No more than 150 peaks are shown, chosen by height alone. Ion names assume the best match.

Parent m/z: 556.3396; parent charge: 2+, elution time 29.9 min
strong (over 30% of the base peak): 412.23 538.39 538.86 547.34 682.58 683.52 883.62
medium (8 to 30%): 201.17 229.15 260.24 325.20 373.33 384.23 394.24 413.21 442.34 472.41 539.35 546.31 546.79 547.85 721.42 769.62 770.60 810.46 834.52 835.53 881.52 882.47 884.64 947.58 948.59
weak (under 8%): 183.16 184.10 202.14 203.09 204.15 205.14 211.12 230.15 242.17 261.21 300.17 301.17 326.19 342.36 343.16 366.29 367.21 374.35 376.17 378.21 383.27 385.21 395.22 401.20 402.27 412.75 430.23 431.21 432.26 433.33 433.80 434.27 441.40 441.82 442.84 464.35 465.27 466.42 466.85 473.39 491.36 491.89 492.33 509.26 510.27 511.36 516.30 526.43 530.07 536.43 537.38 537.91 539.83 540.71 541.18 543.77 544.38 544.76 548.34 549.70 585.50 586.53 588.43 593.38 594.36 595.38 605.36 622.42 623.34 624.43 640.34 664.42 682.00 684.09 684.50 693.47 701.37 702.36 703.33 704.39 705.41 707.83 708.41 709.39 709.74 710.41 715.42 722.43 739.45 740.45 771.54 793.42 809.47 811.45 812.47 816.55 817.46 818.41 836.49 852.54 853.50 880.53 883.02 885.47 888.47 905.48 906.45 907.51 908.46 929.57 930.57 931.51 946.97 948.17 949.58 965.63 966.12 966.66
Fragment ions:
* 260.24 = y2 +LK
* 373.33 = y3 +L
* 472.41 = y4 +V
* 682.58 = y6 +PI
* 769.62 = y7 +S
* 883.62 = y8 +N
* 442.34 = y8++
* 229.15 = b2 +EV
* 343.16 = b3 +N
* 430.23 = b4 +S
* 852.54 = b8
* 211.12 = b2-H2O
* 325.20 = b3-H2O
* 412.23 = b4-H2O
* 622.42 = b6-H2O
* 721.42 = b7-H2O
* 834.52 = b8-H2O
* 947.58 = b9-H2O
* 201.17 = a2
* 547.34 = prec-H2O++
* 374.35 = y3 iso1
* 431.21 = b4 iso1
* 473.39 = y4 iso1
* 683.52 = y6 iso1
* 770.60 = y7 iso1
* 853.50 = b8 iso1
* 884.64 = y8 iso1
Candidate: EVNSPIVLLK, confident, 99%
Molecular formula: C51H90N12O15
Monoisotopic mass: 1110.6649 Da
Bond coverage: 6 of 9
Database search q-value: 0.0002
Taxon: Bifidobacterium longum
Observed mass: 1110.665 Da
Order not shown by the fragments: E1-V2, P5-I6, L9-K10

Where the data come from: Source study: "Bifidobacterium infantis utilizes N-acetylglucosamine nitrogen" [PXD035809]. Species listed for the study: Bifidobacterium longum subsp. infantis and Bifidobacterium longum subsp. infantis ATCC 15697 = JCM 1222 = DSM 20088. Recorded for this sample: strain: ATCC 15697 (UMA 272); material: cells; medium: modified MRS with L-cysteine 0.03% only; time: mid-exponential phase. Digestion was done with trypsin. Note that the instrument was Orbitrap Fusion. Fragments were measured at unit resolution, so match them within 0.5 m/z.